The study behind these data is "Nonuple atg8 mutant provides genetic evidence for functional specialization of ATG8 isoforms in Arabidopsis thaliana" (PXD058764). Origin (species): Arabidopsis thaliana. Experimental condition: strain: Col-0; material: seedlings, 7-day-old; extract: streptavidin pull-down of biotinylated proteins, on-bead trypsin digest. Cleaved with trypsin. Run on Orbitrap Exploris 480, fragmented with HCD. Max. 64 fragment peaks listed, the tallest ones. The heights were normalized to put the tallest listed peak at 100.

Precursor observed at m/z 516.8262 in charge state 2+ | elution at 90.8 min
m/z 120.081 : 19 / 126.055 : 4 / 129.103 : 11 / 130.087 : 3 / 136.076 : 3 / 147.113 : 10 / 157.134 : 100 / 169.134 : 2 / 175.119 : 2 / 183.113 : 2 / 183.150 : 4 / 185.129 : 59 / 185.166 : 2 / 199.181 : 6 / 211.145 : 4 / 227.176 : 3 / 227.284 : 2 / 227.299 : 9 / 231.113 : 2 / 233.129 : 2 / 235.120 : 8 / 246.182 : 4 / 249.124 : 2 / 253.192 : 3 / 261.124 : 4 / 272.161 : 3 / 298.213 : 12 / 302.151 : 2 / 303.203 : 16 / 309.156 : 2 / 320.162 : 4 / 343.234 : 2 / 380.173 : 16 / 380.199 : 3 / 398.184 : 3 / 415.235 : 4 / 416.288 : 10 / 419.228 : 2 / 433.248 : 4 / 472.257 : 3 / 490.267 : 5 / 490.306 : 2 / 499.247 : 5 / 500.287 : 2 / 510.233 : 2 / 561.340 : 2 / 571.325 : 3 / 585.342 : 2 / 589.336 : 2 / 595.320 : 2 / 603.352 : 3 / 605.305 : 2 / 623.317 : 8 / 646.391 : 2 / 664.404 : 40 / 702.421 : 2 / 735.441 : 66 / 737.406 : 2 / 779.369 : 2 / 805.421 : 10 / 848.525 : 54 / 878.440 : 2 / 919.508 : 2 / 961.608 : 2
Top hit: ALLAFTLGVK [0.99]
Modifications: none
Theoretical neutral mass: 1031.6379 Da
Mass error: -0.1 ppm
Explained intensity: 75%
Bonds covered: 8 of 9
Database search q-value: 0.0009
Peptide ends: one end was not made by the enzyme
Order taken from the database: F5-T6
Peak assignments: a2 157.134, y7 735.441, b2 185.129, y8 848.525, y6 664.404, imm(F) 120.081, y3 303.203, b3 298.213, y1-H2O 129.103, y4 416.288, y1 147.113, LL-CO internal 199.181, y2 246.182, AFT internal 320.162, LAFT internal 433.248, LL internal 227.176, TLG internal 272.161, y1-NH3 130.087, AFT-H2O internal 302.151, FTLG internal 419.228, FT internal 249.124, y9 961.608, y6-H2O 646.391, FT-H2O internal 231.113